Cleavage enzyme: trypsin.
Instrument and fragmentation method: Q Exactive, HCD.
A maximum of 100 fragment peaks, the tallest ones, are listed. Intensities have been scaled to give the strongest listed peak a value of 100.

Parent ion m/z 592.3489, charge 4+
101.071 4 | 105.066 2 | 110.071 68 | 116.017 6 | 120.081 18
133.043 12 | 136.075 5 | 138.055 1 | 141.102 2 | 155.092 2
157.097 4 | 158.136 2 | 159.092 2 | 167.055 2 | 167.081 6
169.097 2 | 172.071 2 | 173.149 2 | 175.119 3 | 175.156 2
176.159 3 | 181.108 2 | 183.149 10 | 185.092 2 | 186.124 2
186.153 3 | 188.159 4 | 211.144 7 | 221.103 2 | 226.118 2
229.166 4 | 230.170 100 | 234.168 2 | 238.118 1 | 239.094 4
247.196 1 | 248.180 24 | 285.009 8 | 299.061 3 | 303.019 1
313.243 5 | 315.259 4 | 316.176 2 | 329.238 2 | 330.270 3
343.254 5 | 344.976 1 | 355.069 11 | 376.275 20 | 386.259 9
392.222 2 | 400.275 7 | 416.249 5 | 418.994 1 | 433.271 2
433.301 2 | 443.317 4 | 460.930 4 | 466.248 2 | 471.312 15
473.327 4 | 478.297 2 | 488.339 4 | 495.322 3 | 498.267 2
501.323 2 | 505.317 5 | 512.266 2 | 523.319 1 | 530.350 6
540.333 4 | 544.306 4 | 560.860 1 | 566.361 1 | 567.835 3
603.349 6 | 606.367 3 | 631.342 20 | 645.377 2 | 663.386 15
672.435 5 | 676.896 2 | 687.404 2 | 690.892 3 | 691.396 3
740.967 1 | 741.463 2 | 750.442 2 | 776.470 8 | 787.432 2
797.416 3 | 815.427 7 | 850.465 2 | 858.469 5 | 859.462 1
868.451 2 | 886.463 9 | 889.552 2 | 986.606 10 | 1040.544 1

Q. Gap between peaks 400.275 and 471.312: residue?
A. The gap amounts to 71.037; the matching residue is alanine (A) at residue mass 71.037.

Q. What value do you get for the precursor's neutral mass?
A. It comes to 2365.366 Da, via (m/z − 1.00728) × 4.

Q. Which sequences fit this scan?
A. (+229.16)-IGAC(+57.02)PSAHK(+229.16)PLLGTEK(+229.16) (secure)

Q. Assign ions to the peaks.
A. whole tag (230.170), imm. H (110.071), y1 (376.275), b4 (631.342), b3 (471.312), y4 (663.386), imm. C(cam) (133.043), y7 (986.606), b7 (886.463), y5 (776.470), b6 (815.427), b2 (400.275), a4 (603.349), y2 (505.317), y8 2+ (672.435), b1 (343.254), a7 (858.469), b9 3+ (460.930), a1 (315.259), a3 (443.317), y3 (606.367), b9 2+ isotope (691.396), b6-H2O (797.416), b9 2+ (690.892), b8 2+ (512.266), internal PSAHK(+229.16) (750.442), a6 (787.432), y6 (889.552), y9 2+ isotope (741.463), y4-H2O (645.377), b7-H2O (868.451), internal AHK(+229.16) (566.361), y9 2+ (740.967)

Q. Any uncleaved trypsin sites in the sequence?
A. None present.